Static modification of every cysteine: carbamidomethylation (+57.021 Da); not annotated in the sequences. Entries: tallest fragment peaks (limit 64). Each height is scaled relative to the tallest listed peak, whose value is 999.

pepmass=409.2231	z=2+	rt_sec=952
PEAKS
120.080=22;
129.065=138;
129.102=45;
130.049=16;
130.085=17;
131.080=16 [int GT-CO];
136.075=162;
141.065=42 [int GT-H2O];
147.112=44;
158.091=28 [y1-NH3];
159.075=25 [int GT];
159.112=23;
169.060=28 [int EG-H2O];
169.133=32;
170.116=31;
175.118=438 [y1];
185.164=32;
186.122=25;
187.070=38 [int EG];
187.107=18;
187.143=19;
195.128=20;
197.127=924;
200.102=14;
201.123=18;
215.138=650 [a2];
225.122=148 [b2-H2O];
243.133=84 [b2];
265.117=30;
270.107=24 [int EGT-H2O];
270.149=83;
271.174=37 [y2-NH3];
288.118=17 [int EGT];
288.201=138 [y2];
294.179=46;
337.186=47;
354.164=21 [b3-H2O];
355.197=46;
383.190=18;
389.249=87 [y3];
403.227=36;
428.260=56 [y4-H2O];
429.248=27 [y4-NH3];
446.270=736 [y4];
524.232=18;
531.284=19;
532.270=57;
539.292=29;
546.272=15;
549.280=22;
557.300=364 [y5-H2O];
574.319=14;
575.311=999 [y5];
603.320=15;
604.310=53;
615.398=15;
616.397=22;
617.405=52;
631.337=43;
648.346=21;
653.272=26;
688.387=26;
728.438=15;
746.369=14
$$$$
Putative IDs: {"EIEGTIR": "99%"}
Elemental formula: C34H60N10O13
Theoretical neutral mass: 816.4341 Da
Precursor error: -3.0 ppm
Share of listed intensity explained: 63%
From protein: DnaJ homolog subfamily C member 10 (dnj-27, Q9XWE1)
Protein positions: 162-168
Stretches of unproven order: E1-I2

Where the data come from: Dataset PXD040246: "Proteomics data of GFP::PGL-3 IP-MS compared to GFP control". Sample: Caenorhabditis elegans. Conditions of this sample: material: embryos; treatment: heat stress (26 °C); extract: GFP-Trap immunoprecipitation. Protease used: trypsin. Recorded with HCD fragmentation (instrument: Orbitrap Exploris 480).